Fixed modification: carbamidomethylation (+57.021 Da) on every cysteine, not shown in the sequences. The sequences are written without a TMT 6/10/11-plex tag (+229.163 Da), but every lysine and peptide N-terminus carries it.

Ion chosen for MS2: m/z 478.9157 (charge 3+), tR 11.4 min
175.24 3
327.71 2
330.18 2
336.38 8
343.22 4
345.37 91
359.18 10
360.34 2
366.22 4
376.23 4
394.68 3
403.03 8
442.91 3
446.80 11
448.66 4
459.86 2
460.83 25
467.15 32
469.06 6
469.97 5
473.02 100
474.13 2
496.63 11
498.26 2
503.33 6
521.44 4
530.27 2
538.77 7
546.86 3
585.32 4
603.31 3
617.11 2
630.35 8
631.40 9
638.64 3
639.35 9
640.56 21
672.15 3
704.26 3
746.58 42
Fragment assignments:
473.02: prec-18^3+
345.37: y6^2+
746.58: b4
467.15: y8^2+
460.83: b6^2+
359.18: y3
631.40: b3
403.03: y7^2+
503.33: b2
343.22: b1
546.86: y9^2+
175.24: y1
603.31: a3
360.34: y3 13C
Peptide call: LCQDSSRPSR
P(correct): 0.99
Modifications: only the fixed ones
Theoretical neutral mass: 1433.7248 Da
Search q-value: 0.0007
From protein: Serine/threonine-protein kinase DCLK2 (Dclk2, Q6PGN3)

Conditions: Species listed for the study: Homo sapiens and Mus musculus. The protein sample was treated with trypsin for digestion. Fragmentation method: CID. Fragment tolerance: 0.5 m/z.